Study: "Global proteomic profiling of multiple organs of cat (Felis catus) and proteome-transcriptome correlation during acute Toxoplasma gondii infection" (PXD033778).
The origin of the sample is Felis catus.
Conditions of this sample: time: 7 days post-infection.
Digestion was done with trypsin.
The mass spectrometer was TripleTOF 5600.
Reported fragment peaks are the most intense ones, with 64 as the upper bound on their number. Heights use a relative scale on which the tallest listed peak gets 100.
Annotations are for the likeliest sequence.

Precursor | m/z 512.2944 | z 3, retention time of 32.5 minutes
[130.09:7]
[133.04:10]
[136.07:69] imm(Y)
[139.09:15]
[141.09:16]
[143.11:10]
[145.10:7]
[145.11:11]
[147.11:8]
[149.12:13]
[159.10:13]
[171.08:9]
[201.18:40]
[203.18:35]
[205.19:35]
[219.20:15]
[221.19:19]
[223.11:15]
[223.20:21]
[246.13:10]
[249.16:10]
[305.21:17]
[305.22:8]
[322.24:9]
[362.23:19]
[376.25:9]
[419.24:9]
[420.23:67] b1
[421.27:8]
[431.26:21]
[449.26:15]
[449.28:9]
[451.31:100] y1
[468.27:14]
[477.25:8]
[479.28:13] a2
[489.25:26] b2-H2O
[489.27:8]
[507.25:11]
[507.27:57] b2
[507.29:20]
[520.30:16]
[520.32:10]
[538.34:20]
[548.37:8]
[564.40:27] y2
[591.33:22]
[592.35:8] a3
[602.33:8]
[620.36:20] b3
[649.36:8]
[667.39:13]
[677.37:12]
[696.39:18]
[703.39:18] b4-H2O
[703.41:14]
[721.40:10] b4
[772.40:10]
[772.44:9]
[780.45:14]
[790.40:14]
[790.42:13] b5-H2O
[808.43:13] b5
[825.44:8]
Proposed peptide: [iTRAQ8plex]-DSITSYLK[iTRAQ8plex]
How sure: 90%
Mods: an iTRAQ 8-plex tag on the N-terminus and an iTRAQ 8-plex tag on K8 | Chemical formula: C55[13C]14H115N15[15N]2O21 | Calculated mass: 1533.8864 Da | Share of listed intensity explained: 39% | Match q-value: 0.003 | Organism: Felis catus | Observed mass: 1533.861 Da